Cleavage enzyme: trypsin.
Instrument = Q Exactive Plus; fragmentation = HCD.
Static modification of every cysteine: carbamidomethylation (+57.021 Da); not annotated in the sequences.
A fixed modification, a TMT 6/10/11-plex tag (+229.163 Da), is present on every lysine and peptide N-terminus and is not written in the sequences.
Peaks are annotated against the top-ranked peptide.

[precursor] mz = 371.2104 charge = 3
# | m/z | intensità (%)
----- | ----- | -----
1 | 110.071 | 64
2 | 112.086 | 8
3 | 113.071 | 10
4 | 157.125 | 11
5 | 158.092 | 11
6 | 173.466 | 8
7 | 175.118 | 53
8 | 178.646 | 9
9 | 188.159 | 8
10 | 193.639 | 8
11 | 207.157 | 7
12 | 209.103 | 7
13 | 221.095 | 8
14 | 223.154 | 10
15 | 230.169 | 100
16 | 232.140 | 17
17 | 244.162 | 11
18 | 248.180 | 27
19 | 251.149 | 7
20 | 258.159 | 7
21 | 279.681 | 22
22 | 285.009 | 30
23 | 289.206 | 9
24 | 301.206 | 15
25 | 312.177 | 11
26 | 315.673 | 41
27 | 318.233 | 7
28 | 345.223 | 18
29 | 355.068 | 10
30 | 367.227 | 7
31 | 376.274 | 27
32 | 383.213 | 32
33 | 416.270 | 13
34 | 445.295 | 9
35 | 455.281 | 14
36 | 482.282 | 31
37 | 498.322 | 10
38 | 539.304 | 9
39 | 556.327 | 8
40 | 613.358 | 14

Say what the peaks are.
| m/z | ion |
|---|---|
| 175.118 | y1 +R |
| 232.140 | y2 +G |
| 345.223 | y3 +L |
| 482.282 | y4 +H |
| 193.639 | b1++ +R |
| 258.159 | b2++ +E |
| 315.673 | b3++ +D |
| 158.092 | y1-NH3 |
| 110.071 | imm. H |
| 112.086 | imm. R-NH3 |
| 230.169 | tag ion |

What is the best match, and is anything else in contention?
REDHLGR
Estimated confidence: very strong, 99%

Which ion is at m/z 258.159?
Peak m/z 258.159 -> b2++: the first 2 residues (RE), charge 2+.

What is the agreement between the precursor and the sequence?
Theoretical m/z 371.2105; mass error -0.3 ppm.